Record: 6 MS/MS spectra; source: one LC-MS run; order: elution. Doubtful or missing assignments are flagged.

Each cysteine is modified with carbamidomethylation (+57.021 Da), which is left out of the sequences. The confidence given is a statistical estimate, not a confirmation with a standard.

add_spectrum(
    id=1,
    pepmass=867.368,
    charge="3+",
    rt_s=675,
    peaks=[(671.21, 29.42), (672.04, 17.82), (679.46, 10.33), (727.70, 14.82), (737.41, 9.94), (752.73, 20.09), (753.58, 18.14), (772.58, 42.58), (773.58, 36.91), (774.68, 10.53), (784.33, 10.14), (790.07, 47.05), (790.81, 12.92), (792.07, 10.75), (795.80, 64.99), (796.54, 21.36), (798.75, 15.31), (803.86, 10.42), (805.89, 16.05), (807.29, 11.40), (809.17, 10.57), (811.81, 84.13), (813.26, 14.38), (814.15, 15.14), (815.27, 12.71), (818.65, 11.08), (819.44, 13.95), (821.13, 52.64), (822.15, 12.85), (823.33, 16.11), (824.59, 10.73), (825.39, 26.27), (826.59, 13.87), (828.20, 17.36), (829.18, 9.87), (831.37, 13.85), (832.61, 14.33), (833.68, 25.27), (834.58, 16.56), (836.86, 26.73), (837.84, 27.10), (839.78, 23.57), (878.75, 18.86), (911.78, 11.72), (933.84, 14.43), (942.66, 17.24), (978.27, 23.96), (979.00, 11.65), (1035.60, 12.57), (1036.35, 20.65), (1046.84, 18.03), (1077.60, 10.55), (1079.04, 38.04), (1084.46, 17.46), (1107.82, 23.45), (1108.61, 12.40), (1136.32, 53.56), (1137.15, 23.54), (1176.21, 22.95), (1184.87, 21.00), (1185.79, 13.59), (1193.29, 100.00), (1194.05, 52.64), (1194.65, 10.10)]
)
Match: TLNGGSDAQDGNQPQHNGESNEDSK with an M+1 precursor
ID confidence: 25%
Could also be: TLNGGSDAQDGNQPQHN(+0.98)GESNEDSK (15%); TLNGGSDAQDGN(+0.98)QPQHNGESNEDSK (15%); TLN(+0.98)GGSDAQDGNQPQHNGESNEDSK (15%)
Peak labels under the best match:
y6	679.46
y23^3+	795.80
y15^2+	821.13
y17^2+	942.66
y19^2+	1035.60
y20^2+	1079.04
y22^2+	1136.32
y23^2+	1193.29

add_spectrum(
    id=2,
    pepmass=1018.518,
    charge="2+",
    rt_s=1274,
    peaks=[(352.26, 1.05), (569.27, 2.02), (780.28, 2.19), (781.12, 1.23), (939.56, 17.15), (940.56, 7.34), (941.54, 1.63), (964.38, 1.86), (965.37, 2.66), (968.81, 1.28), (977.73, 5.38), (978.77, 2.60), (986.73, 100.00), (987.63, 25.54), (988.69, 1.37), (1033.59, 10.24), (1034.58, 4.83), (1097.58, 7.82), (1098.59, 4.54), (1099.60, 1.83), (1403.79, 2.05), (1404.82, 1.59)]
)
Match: IVAERPGTN(+0.98)STGPAPM(+15.99)APPR
ID confidence: 60%
Could also be: none in contention
Peak labels:
y3-NH3	352.26
b9	939.56
b9 isotope	940.56
y11	1097.58
y11 isotope	1098.59

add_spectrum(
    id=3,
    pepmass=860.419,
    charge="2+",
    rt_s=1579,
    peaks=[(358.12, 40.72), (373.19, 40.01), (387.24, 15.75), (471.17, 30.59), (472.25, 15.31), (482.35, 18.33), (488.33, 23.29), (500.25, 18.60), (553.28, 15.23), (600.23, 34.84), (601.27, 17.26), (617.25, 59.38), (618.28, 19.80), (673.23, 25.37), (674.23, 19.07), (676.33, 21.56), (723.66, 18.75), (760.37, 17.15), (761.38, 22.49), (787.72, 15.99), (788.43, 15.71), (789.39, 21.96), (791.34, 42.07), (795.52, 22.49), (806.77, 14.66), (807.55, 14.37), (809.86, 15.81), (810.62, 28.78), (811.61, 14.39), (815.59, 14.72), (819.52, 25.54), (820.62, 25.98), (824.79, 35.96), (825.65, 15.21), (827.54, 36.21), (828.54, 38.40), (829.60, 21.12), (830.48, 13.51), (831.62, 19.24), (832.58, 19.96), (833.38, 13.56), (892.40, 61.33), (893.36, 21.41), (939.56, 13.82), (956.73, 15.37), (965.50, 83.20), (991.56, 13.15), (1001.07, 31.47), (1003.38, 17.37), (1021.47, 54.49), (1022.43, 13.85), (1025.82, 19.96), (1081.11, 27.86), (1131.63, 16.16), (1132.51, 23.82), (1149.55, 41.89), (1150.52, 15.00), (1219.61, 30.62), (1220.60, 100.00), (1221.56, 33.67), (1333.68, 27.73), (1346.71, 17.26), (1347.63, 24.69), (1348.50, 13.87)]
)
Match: SSVLIAQQ(+0.98)TDTSDPEK
ID confidence: 98%
Could also be: none in contention
Peak labels:
y3	373.19
b4	387.24
b5-H2O	482.35
y4	488.33
b5	500.25
b6-H2O	553.28
y6	676.33
y7	791.34
b8	828.54
b8 isotope	829.60
y8	892.40
y8 isotope	893.36
y9	1021.47
y9 isotope	1022.43
y10-NH3	1132.51
y10	1149.55
y10 isotope	1150.52
y11	1220.60
y11 isotope	1221.56
y12	1333.68
b13	1347.63
b13 isotope	1348.50

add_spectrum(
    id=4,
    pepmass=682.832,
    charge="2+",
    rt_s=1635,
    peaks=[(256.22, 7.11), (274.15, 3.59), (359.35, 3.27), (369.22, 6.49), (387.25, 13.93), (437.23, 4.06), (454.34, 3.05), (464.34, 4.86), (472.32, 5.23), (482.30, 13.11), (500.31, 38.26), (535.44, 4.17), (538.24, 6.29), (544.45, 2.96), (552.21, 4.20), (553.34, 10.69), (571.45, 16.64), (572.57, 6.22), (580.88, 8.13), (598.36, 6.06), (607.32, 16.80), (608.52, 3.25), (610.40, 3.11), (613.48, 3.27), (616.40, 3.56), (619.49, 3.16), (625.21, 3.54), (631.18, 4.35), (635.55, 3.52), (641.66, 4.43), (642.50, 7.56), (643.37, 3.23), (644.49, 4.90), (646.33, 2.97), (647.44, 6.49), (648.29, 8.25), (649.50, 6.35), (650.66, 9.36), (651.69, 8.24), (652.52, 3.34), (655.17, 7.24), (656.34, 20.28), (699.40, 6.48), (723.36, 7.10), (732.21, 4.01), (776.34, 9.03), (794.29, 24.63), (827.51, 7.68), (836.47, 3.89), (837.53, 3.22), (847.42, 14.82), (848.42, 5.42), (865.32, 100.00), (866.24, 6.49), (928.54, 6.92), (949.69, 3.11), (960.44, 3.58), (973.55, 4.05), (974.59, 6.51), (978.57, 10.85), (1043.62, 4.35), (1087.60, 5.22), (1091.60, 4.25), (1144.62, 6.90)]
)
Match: SSVLIAQQTDTSD
ID confidence: 99%
Could also be: none in contention
Peak labels:
b3-H2O	256.22
b3	274.15
a4	359.35
b4-H2O	369.22
b4	387.25
y4	437.23
a5	472.32
b5-H2O	482.30
b5	500.31
y5	538.24
b6-H2O	553.34
b6	571.45
b6 isotope	572.57
y6-H2O	648.29
b7	699.40
y7-H2O	776.34
y7	794.29
b8	827.51
y8-H2O	847.42
y8	865.32
y8 isotope	866.24
b9	928.54
y9-H2O	960.44
y9	978.57
b10	1043.62
y10	1091.60
b11	1144.62

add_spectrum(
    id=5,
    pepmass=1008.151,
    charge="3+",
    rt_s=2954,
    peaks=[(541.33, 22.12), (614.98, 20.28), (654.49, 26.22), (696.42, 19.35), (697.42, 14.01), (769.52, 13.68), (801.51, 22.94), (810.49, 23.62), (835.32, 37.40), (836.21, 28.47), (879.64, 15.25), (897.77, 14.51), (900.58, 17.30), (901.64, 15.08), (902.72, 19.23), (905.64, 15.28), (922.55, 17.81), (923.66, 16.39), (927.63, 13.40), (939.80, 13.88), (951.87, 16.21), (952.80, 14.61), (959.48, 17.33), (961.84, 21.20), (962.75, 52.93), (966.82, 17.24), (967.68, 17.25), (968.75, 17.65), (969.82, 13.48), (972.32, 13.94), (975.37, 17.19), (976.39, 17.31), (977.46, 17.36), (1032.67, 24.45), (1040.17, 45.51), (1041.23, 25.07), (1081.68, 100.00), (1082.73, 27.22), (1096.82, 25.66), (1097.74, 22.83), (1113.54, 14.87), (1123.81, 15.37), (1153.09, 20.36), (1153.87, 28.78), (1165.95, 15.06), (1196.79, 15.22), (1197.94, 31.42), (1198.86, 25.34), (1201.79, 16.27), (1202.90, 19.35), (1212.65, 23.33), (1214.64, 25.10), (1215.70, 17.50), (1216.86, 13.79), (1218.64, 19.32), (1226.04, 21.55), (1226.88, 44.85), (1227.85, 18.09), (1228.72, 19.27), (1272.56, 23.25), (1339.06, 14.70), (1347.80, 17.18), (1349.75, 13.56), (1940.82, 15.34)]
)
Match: FFPSPAQEGAWESQGSSFPSQDPVLGLR with an M+1 precursor
ID confidence: 90%
Could also be: none in contention
Peak labels:
y11^2+	614.98
y6	654.49
y7	769.52
b15-H2O^2+	801.51
b15^2+	810.49
y8-H2O	879.64
y8 or b17^2+	897.77
y17^2+	902.72
y9-NH3	967.68
b10	1032.67
y10	1081.68
y10 isotope	1082.73
b11	1218.64
y11	1228.72
y24^2+	1272.56
b12	1347.80
b18	1940.82

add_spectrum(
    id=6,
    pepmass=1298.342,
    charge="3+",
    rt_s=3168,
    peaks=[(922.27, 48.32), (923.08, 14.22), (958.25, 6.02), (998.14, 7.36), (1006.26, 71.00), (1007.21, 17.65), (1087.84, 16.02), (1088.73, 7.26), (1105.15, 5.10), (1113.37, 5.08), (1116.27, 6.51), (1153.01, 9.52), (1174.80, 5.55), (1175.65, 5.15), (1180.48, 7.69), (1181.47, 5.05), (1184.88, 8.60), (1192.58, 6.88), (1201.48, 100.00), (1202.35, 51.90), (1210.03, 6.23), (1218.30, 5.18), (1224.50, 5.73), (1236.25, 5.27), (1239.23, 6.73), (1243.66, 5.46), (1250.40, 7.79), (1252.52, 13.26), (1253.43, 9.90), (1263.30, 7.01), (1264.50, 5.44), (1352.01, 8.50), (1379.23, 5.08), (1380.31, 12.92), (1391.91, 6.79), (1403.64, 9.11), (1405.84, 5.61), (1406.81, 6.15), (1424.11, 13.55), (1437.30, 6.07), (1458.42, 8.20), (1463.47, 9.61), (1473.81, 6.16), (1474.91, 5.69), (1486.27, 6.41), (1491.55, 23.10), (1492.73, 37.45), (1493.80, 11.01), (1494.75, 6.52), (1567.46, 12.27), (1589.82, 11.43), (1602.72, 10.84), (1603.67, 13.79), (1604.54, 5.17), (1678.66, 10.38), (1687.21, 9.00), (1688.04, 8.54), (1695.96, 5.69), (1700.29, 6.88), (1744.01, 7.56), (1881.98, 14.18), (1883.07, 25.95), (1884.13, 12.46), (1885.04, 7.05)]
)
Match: YLMLPAPM(+15.99)LGSAETPPPVPAPGSPVSGSSPFATQVGVIR with an M+1 precursor
ID confidence: 30%
Could also be: YLM(+15.99)LPAPMLGSAETPPPVPAPGSPVSGSSPFATQVGVIR with an M+1 precursor (25%); YLM(+15.99)LPAPMLGSAETPPPVPAPGSPVSGSSPFATQ(+0.98)VGVIR (20%)
Peak labels under the best match:
y19^2+	922.27
y21^2+	1006.26
y10	1087.84
y10 isotope	1088.73
y24^2+	1153.01
y11	1174.80
y11 isotope	1175.65
y25^2+	1201.48
y28^2+	1352.01
b29^2+	1403.64
y14	1405.84
y14 isotope	1406.81
y30^2+	1424.11
b14-H2O	1473.81
b14-H2O isotope	1474.91
b14	1491.55
y33^2+ or b33-H2O^2+	1602.72
b18	1881.98

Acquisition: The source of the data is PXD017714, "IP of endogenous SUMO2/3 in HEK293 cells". The sample was obtained from Homo sapiens. Recorded for this sample: strain: HEK293 Flp-In T-REx; material: cells; genotype: tetracycline-inducible BirA*-glucocorticoid receptor (wild type GR); treatment: vehicle (ethanol); time: 2 h; temperature: 37 °C (no heat shock); extract: SUMO2/3 immunoprecipitation. Protease used: trypsin. Instrument: LTQ Orbitrap Elite (fragmentation by CID). Expect fragment mass errors of up to 0.5 m/z.